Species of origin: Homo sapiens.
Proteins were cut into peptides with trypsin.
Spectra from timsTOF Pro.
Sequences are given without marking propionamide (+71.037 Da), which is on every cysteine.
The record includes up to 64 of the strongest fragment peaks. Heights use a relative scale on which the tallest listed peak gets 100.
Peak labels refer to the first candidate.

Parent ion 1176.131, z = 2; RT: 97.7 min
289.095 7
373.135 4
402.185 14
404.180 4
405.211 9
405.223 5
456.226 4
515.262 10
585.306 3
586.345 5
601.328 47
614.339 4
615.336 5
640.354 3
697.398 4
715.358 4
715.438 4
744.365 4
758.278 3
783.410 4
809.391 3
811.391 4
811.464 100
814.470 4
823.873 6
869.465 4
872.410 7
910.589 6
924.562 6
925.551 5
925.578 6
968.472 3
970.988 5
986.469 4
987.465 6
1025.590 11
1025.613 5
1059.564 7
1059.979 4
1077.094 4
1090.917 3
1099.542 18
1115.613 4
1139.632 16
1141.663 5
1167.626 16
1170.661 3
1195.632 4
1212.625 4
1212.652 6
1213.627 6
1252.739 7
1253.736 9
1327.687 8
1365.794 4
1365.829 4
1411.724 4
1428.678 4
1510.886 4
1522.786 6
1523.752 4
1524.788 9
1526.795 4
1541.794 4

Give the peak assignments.
| m/z | ion |
|---|---|
| 811.464 | y7 |
| 601.328 | y5 |
| 1099.542 | b9 |
| 1139.632 | y10 |
| 1167.626 | p-NH3 2+ |
| 402.185 | b3 |
| 1025.590 | y9 |
| 515.262 | b4 |
| 405.211 | y3 |
| 1253.736 | y11 isotope |
| 289.095 | b2 |
| 1252.739 | y11 |
| 872.410 | b7 |
| 1522.786 | b13-H2O |
| 924.562 | y8 |
| 987.465 | b8 isotope |
| 986.469 | b8 |
| 373.135 | internal-EEN |
| 614.339 | b5 |
| 1523.752 | b13-NH3 |
| 869.465 | y15 2+ |
| 1365.794 | y12 |
| 697.398 | y6-NH3 |
| 1212.625 | b10 |

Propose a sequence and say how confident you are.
{"NCLIVEENLLNTLPLPVTER": 0.99}